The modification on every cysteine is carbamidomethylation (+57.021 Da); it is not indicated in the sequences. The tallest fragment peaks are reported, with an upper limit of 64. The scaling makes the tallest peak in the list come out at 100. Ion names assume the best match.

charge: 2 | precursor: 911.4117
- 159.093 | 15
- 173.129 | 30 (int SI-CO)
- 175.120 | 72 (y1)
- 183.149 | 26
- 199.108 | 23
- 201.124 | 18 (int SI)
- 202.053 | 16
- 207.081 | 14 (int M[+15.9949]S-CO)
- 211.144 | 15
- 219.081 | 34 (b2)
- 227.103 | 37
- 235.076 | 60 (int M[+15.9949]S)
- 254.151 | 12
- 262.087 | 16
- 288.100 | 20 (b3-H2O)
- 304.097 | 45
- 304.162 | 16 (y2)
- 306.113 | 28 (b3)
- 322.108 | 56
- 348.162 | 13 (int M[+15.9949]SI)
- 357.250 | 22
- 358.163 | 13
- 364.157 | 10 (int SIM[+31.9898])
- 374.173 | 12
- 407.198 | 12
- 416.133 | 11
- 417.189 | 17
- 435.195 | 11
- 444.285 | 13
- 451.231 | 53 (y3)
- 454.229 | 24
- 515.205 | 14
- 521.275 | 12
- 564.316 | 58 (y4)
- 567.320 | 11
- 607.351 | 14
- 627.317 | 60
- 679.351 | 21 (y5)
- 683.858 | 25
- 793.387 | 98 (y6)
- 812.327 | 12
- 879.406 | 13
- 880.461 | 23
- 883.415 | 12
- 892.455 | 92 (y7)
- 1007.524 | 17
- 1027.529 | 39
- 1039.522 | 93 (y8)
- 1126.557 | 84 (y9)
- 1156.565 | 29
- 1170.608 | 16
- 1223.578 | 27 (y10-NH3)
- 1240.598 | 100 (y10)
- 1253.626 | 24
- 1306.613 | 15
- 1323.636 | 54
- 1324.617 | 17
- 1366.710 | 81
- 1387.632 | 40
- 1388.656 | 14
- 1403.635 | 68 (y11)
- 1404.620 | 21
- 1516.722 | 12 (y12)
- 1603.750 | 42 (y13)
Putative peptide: AM[+15.9949]SIM[+31.9898]NSFVNDIFER
Chance of being right: 90%
Modifications: oxidation on M2 and dioxidation on M5
Theoretical neutral mass: 1820.8073 Da
Precursor mass error: +0.8 ppm
Species: Bombyx mori

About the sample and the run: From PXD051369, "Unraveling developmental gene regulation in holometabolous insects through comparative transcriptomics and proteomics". Sample species: Bombyx mori. Protein cleavage by trypsin. The spectra come from Orbitrap Exploris 480, and fragmentation was by HCD.